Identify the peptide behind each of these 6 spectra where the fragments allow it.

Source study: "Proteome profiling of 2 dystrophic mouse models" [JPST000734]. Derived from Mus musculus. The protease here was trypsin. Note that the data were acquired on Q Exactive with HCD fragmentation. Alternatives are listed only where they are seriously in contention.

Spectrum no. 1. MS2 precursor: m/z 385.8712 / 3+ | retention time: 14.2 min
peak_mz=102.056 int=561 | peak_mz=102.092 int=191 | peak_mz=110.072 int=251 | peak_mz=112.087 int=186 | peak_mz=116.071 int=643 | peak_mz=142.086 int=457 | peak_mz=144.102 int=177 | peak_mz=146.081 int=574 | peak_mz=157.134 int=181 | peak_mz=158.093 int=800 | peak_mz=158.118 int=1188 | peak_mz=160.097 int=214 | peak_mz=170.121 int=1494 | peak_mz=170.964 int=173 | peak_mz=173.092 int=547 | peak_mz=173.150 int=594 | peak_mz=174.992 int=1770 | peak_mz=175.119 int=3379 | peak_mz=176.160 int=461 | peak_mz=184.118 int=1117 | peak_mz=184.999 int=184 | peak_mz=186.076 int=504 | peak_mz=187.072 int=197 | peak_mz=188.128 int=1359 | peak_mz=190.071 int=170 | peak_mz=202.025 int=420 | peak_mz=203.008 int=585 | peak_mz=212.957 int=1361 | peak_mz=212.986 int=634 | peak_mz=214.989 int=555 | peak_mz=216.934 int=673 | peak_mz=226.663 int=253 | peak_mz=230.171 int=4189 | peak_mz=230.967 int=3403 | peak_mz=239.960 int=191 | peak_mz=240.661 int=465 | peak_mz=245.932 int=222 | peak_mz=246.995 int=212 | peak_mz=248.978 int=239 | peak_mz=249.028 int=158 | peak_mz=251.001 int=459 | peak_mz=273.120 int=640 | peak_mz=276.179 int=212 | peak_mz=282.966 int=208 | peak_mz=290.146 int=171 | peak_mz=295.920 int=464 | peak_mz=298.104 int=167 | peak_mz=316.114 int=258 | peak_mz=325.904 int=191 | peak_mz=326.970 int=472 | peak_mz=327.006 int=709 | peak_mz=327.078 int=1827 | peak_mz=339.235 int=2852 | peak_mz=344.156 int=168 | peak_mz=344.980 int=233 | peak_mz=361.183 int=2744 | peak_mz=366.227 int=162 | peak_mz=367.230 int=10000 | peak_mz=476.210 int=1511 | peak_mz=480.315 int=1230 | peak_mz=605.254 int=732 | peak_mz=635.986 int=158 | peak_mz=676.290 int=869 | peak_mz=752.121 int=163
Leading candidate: [TMT6plex]-HIAEDADR [firm]
Modified residues: a TMT 6/10/11-plex tag on the N-terminus; Theoretical neutral mass: 1154.5883 Da; Protein match: Tropomyosin alpha-1 chain (Tpm1, P58771); Species: Mus musculus; Measured neutral mass: 1154.592 Da; Order not fixed by the main ion series: none
Fragment assignments: 102.06 immonium E; 110.07 immonium H; 112.09 immonium R-NH3; 158.09 y1-NH3+; 175.12 y1+; 184.12 b1++; 187.07 DA internal; 230.17 intact tag; 240.66 b2++; 273.12 y2-NH3+; 276.18 b3++; 290.15 y2+; 298.10 AED-H2O internal; 316.11 AED internal; 339.24 a1+; 344.16 y3-NH3+; 361.18 y3+; 367.23 b1+; 476.21 y4+; 480.32 b2+; 605.25 y5+; 676.29 y6+

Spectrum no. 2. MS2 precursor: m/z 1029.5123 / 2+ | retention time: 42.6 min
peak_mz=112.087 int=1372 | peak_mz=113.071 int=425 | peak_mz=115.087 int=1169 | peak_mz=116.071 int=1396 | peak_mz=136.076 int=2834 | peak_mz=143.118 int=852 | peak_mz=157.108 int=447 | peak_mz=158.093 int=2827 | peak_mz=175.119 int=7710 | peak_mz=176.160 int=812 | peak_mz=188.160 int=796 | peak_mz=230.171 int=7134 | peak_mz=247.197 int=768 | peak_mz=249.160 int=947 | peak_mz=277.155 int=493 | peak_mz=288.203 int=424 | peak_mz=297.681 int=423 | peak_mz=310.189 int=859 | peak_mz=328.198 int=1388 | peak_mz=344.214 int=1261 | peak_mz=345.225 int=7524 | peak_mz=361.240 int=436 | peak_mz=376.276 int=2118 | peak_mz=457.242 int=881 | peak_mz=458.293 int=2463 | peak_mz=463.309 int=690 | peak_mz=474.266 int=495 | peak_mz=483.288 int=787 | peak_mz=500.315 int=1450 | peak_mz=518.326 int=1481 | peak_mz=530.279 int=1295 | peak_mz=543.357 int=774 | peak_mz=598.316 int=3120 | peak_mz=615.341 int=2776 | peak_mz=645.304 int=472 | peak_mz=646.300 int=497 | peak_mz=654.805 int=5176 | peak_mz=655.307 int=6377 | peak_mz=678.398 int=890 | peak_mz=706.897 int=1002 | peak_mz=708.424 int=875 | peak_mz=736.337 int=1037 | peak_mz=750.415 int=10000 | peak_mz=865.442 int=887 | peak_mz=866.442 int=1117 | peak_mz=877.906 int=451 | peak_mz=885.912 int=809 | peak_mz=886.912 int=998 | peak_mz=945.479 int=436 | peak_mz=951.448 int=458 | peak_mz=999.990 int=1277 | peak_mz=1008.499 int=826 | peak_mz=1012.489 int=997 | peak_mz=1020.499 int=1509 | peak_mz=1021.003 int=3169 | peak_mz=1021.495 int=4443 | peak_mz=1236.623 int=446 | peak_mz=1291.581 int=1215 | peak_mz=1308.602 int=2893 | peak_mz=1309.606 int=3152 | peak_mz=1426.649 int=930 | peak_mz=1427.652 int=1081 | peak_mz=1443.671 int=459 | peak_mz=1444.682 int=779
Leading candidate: [TMT6plex]-NRDQGTYEDYLEGLR [firm]
Modified residues: a TMT 6/10/11-plex tag on the N-terminus; Theoretical neutral mass: 2057.0017 Da; Protein match: Myosin light chain 6B (Myl6b, Q8CI43); Species: Mus musculus; Measured neutral mass: 2057.010 Da; Order not fixed by the main ion series: Q4-E8
Fragment assignments: 112.09 immonium R-NH3; 136.08 immonium Y; 157.11 y1-H2O+; 158.09 y1-NH3+; 175.12 y1+; 230.17 intact tag; 249.16 YL-CO internal; 277.16 YL internal; 288.20 y2+; 328.20 y3-NH3+; 344.21 b1+; 345.23 y3+; 457.24 y4-NH3+; 474.27 y4+; 483.29 b2-NH3+; 500.32 b2+; 598.32 b3-NH3+; 615.34 b3+; 654.81 b9++; 655.31 b9++ 13C; 736.34 b10++; 750.42 y6+; 865.44 y7+; 885.91 b13++; 1020.50 precursor-H2O++; 1021.00 precursor-NH3++; 1291.58 b9-NH3+; 1308.60 b9+; 1309.61 b9+ 13C; 1426.65 y12-NH3+; 1427.65 y12-NH3+ 13C; 1443.67 y12+; 1444.68 y12+ 13C

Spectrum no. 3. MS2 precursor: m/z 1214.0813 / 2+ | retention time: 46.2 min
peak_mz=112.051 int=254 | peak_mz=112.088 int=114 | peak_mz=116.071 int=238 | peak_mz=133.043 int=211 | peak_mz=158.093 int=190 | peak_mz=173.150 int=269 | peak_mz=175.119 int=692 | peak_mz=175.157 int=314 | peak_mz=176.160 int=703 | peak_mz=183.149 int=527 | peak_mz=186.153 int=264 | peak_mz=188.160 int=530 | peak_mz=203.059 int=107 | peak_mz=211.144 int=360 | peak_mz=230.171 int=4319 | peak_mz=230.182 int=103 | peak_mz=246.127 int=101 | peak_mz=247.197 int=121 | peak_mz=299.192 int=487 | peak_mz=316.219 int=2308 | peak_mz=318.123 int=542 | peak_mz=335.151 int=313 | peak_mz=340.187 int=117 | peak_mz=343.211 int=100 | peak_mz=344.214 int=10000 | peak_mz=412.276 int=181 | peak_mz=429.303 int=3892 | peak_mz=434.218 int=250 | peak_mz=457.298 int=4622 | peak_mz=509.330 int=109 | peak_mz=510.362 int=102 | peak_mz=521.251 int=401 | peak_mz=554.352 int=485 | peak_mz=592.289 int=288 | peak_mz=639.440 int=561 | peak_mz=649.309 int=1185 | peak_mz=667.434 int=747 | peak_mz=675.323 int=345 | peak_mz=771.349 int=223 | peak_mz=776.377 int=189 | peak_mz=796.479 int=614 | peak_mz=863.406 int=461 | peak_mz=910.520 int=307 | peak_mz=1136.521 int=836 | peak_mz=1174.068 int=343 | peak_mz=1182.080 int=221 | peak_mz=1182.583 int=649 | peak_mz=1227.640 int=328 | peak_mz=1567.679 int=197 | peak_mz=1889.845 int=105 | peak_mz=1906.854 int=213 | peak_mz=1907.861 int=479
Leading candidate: [TMT6plex]-NLPIENTTDC[Carbamidomethyl]LSTM[Oxidation]ASVC[Carbamidomethyl]R [firm]
Modified residues: a TMT 6/10/11-plex tag on the N-terminus, carbamidomethylation on C10, oxidation on M14 and carbamidomethylation on C18; Theoretical neutral mass: 2426.1443 Da; Protein match: CYFIP-related Rac1 interactor B (Cyrib, Q921M7); Species: Mus musculus; Measured neutral mass: 2426.148 Da; Order not fixed by the main ion series: T7-D9, C10-M14
Fragment assignments: 112.09 immonium R-NH3; 133.04 immonium C(cam); 158.09 y1-NH3+; 175.12 y1+; 183.15 LP-CO internal; 211.14 LP internal; 230.17 intact tag; 316.22 a1+; 318.12 y2-NH3+; 335.15 y2+; 340.19 PIE internal; 344.21 b1+; 429.30 a2+; 434.22 y3+; 457.30 b2+; 521.25 y4+; 554.35 b3+; 592.29 y5+; 639.44 a4+; 667.43 b4+; 675.32 y6-CH4SO+; 776.38 y7-CH4SO+; 796.48 b5+; 863.41 y8-CH4SO+; 910.52 b6+; 1136.52 y10-CH4SO+; 1182.08 precursor-CH4SO++; 1227.64 b9+; 1567.68 y14-CH4SO+; 1906.85 y17-CH4SO+; 1907.86 y17-CH4SO+ 13C

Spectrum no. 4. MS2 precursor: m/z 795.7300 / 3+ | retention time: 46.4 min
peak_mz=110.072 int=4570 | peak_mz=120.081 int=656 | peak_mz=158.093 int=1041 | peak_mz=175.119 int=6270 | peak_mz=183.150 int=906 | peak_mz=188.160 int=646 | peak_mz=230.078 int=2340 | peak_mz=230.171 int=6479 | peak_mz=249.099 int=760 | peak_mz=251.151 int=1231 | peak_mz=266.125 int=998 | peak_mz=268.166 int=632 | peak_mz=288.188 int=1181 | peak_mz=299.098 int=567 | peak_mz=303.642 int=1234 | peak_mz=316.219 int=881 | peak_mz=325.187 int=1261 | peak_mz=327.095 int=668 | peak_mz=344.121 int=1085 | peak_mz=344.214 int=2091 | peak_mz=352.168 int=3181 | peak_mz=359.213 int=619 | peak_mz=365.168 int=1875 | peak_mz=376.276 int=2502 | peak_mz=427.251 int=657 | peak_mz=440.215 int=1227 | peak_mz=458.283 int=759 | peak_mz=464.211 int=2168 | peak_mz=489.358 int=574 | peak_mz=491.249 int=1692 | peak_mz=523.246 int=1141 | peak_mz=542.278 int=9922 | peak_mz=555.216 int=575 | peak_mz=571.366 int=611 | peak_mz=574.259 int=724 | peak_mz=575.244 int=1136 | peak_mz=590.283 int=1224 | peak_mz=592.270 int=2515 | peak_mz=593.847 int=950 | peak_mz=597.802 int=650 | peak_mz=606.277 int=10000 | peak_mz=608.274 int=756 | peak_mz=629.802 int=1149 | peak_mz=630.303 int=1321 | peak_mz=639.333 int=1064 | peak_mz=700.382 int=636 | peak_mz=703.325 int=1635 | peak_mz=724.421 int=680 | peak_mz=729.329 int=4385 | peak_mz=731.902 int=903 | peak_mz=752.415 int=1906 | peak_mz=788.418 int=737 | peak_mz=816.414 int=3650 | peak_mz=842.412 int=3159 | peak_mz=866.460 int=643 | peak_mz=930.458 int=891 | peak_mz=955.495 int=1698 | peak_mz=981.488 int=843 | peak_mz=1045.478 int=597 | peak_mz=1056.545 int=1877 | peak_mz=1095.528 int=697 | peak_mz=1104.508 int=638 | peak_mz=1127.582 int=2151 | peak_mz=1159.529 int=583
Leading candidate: [TMT6plex]-NM[Oxidation]DPLNDNVATLLHQSSDR [firm]
Modified residues: a TMT 6/10/11-plex tag on the N-terminus and oxidation on M2; Theoretical neutral mass: 2384.1593 Da; Protein match: Myosin-10 (Myh10, Q61879); Species: Mus musculus; Measured neutral mass: 2384.168 Da; Order not fixed by the main ion series: S16-D18
Fragment assignments: 110.07 immonium H; 158.09 y1-NH3+; 175.12 y1+; 230.08 ND internal; 230.17 intact tag; 251.15 LH internal; 266.13 HQ internal; 316.22 a1+; 325.19 PLN internal; 344.12 NDN internal; 344.21 b1+; 365.17 y6++; 427.25 b2-CH4SO+; 440.22 DPLN internal; 464.21 y4+; 491.25 b2+; 542.28 b3-CH4SO+; 574.26 y5-H2O+; 575.24 y5-NH3+; 592.27 y5+; 606.28 b3+; 639.33 b4-CH4SO+; 703.33 b4+; 729.33 y6+; 752.42 b5-CH4SO+; 788.42 a5+; 816.41 b5+; 842.41 y7+; 866.46 b6-CH4SO+; 930.46 b6+; 955.50 y8+; 981.49 b7-CH4SO+; 1045.48 b7+; 1056.55 y9+; 1095.53 b8-CH4SO+; 1127.58 y10+; 1159.53 b8+

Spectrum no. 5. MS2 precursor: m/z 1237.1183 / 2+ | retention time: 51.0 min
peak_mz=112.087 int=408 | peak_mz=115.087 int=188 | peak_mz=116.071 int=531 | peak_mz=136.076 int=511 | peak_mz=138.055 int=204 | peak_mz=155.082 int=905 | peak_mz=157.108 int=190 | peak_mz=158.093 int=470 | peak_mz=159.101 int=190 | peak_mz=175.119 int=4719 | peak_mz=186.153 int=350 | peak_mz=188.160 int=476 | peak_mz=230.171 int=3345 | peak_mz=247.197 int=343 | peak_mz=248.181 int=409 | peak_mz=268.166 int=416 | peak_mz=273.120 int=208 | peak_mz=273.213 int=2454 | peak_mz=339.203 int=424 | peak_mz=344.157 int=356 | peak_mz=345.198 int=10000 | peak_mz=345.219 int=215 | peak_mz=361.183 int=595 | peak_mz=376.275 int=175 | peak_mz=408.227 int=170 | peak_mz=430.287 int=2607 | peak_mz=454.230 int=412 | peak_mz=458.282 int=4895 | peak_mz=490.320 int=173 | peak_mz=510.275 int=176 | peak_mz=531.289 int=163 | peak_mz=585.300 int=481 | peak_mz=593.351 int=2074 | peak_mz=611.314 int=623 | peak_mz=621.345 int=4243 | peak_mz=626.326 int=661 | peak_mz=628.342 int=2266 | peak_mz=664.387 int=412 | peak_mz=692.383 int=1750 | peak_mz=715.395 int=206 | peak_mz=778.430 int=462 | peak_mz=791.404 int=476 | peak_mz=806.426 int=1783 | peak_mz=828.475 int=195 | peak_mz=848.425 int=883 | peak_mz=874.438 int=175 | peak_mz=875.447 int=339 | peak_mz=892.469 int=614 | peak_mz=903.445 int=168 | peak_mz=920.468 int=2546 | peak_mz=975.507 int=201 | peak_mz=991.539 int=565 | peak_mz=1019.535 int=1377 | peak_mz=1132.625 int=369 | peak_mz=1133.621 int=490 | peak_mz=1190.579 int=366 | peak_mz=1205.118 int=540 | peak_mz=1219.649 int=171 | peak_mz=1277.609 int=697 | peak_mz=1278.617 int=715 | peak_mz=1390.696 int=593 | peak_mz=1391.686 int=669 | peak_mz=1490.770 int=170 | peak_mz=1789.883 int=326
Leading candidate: [TMT6plex]-DLYANNVLSGGTTM[Oxidation]YPGIADR [firm]
Modified residues: a TMT 6/10/11-plex tag on the N-terminus and oxidation on M14; Theoretical neutral mass: 2472.2158 Da; Measured neutral mass: 2472.222 Da; Order not fixed by the main ion series: G10-M14, G17-I18, A19-D20
Fragment assignments: 112.09 immonium R-NH3; 136.08 immonium Y; 155.08 PG internal; 157.11 y1-H2O+; 158.09 y1-NH3+; 175.12 y1+; 230.17 intact tag; 268.17 PGI internal; 273.12 y2-NH3+; 339.20 PGIA internal; 344.16 y3-NH3+; 345.20 b1+; 361.18 y3+; 430.29 a2+; 454.23 PGIAD internal; 458.28 b2+; 531.29 y5+; 593.35 a3+; 611.31 y6-NH3+; 621.35 b3+; 628.34 y6+; 664.39 a4+; 692.38 b4+; 778.43 a5+; 791.40 y7+; 806.43 b5+; 874.44 y8-CH4SO+; 892.47 a6+; 903.45 b6-NH3+; 920.47 b6+; 991.54 a7+; 1019.54 b7+; 1132.63 b8+; 1133.62 b8+ 13C; 1190.58 y12-CH4SO+; 1205.12 precursor-CH4SO++; 1219.65 b9+; 1277.61 y13-CH4SO+; 1278.62 y13-CH4SO+ 13C; 1390.70 y14-CH4SO+

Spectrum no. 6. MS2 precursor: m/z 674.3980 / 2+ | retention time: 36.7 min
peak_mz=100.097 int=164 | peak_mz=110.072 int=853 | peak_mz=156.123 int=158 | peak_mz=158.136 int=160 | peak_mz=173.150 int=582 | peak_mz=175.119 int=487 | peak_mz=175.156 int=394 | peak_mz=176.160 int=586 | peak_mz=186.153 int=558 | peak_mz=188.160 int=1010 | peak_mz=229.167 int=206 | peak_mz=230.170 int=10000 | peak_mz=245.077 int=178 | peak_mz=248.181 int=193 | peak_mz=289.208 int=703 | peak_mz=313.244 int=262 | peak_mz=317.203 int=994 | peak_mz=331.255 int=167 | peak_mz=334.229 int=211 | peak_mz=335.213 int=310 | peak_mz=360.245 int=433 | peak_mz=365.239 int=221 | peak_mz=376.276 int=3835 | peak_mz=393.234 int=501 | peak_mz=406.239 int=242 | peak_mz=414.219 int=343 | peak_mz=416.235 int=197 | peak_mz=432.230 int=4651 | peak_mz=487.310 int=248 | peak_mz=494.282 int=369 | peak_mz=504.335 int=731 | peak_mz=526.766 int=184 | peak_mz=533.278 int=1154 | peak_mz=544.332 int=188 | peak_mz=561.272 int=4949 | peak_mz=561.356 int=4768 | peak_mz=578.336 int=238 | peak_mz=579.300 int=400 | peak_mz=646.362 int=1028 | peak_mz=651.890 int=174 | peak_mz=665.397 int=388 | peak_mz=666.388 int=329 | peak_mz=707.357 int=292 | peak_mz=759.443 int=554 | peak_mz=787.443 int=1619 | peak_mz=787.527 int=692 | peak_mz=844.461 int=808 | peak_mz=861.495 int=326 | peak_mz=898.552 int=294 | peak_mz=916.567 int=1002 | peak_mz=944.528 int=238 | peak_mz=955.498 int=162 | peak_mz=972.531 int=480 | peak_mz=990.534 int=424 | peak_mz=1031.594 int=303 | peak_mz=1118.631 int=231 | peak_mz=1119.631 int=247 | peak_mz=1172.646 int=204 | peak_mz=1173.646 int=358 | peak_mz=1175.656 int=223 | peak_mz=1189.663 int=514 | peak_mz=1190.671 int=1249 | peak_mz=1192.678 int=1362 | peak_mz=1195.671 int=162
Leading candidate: [TMT6plex]-SDELLGQK[TMT6plex] [fair]
Measured neutral mass: 1346.781 Da
Fragment assignments: 230.17 intact tag; 245.08 DE internal; 289.21 a1+; 317.20 b1+; 376.28 y1+; 414.22 b2-H2O+; 432.23 b2+; 487.31 y2-NH3+; 504.34 y2+; 533.28 a3+; 544.33 y3-NH3+; 561.27 b3+; 561.36 y3+; 665.40 precursor-H2O++; 759.44 a5+; 787.44 b5+; 787.53 y5+; 844.46 b6+; 898.55 y6-H2O+; 916.57 y6+; 955.50 b7-NH3+; 1031.59 y7+